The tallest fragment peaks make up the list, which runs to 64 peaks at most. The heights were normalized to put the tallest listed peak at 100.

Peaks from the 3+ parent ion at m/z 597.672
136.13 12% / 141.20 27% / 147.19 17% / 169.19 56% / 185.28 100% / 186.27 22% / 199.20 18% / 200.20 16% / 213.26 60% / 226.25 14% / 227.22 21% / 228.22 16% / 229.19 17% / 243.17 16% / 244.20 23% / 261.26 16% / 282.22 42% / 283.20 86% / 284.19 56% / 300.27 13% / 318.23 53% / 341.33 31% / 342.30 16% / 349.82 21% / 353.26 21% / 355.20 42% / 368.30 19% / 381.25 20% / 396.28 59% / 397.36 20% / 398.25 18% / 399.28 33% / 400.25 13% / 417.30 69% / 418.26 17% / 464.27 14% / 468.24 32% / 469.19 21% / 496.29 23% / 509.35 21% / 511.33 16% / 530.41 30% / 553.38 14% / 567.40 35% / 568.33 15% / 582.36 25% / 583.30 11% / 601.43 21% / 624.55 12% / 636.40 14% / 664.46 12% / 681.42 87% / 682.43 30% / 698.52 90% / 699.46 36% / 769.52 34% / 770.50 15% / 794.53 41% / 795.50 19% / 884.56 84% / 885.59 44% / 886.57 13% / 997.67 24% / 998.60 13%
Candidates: {"IVADPANLIDAPAIVGNK": 0.99}
Formula: C80H135N21O25
Calculated monoisotopic mass: 1789.9938 Da
Explained intensity: 56%
Bonds covered: 15 of 17
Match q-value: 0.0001
Protein: Dolichyl-diphosphooligosaccharide--protein glycosyltransferase 48 kDa subunit (552051, A0A7M7IM62)
Location: 149-166
Measured neutral mass: 1789.994 Da
Stretches of unproven order: I1-V2, A3-D4
Ion assignments: 147.19 y1 | 261.26 y2 | 318.23 y3 | 417.30 y4 | 530.41 y5 | 601.43 y6 | 698.52 y7 | 349.82 y7++ | 769.52 y8 | 884.56 y9 | 997.67 y10 | 213.26 b2 | 399.28 b4 | 496.29 b5 | 567.40 b6 | 681.42 b7 | 794.53 b8 | 243.17 y2-H2O | 244.20 y2-NH3 | 300.27 y3-H2O | 381.25 b4-H2O | 185.28 a2 | 418.26 y4 isotope | 568.33 b6 isotope | 682.43 b7 isotope | 699.46 y7 isotope | 770.50 y8 isotope | 795.50 b8 isotope | 885.59 y9 isotope | 998.60 y10 isotope

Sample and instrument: The sample was obtained from Apis mellifera. Experimental condition: material: hemocytes; extract: cell-surface tryptic shaving peptides. The digest was prepared with trypsin. Instrument and fragmentation method: Orbitrap Exploris 240, HCD. Fragment masses are of low resolution, good to about 0.5 m/z.